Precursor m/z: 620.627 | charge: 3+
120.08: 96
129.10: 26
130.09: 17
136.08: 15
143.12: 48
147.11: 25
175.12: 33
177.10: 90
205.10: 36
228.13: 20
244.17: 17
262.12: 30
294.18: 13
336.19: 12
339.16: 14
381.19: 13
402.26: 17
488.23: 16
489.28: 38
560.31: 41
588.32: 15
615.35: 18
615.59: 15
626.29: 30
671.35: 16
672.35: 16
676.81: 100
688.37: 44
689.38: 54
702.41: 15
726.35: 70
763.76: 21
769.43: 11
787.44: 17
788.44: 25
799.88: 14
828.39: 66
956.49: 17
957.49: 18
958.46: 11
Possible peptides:
1) GFGFVTFENSADADRAR (0.99)
Calculated monoisotopic mass: 1858.8598 Da
Share of listed intensity explained: 51%
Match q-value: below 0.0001
Peak assignments: 676.81 y12^2 | 120.08 Imm-F | 177.10 a2 | 726.35 y13^2 | 828.39 y15^2 | 205.10 b2 | 175.12 y1 | 262.12 b3 | 626.29 y11^2 | 402.26 y3 | 488.23 y9^2 | 588.32 y5 | 799.88 y14^2

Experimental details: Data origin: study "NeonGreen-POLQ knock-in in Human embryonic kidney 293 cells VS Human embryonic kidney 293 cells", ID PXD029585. Source species: Homo sapiens. Recorded for this sample: strain: HEK-293T; material: nuclear extract; extract: mNeonGreen-Trap immunoprecipitation. enzyme=trypsin. Run on Orbitrap Exploris 480, fragmented with HCD.